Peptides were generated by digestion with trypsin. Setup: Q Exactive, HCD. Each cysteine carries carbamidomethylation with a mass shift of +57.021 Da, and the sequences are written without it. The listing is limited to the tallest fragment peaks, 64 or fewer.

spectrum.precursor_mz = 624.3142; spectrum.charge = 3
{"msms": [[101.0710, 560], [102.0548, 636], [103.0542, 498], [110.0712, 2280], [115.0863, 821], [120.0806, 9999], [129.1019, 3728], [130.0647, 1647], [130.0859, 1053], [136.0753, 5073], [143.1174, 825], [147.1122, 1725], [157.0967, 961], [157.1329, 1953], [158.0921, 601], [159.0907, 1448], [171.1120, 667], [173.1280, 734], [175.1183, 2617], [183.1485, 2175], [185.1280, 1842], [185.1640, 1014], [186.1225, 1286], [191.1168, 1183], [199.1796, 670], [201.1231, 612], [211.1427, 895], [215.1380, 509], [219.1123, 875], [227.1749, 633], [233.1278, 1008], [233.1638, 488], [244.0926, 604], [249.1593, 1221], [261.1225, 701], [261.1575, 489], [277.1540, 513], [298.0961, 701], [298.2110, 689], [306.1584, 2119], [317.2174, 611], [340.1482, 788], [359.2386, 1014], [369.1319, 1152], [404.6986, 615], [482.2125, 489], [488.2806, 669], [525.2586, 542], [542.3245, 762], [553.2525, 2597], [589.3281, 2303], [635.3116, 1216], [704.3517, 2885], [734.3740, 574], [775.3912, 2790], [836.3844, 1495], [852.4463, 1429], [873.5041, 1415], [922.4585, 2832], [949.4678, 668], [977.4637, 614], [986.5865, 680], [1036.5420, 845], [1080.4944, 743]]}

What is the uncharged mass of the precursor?
1869.921 Da, where the mass equals 3 times (m/z − 1.00728).

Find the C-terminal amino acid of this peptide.
Arginine, symbol R.

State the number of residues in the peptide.
Residues: 16.

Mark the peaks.
y1+ (175.12), y3+ (359.24), y4+ (488.28), y5+ (589.33), y6+ (704.35), y7+ (775.39), y8+ (922.46), b2+ (185.13), b4+ (482.21), b5+ (553.25), b7+ (836.38), b8+ (949.47), y1-NH3+ (158.09), a2+ (157.13), a5+ (525.26), internal FA-CO (191.12), internal FA (219.11), internal IF-CO (233.16), internal IF (261.16), internal CH (298.10), internal CHA (369.13), immonium E (102.05), immonium H (110.07), immonium F (120.08), immonium W (159.09)

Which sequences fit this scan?
AICHAPWIFADTEIAR (prob. 99%)

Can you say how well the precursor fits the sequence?
Expected m/z 624.3138; deviation +0.6 ppm.

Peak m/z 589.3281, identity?
At m/z 589.3281 the ion is y5+, which denotes the last 5 residues (TEIAR), charge 1+.

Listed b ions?
b2, b4, b5, b7 and b8.

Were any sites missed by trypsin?
Zero missed sites.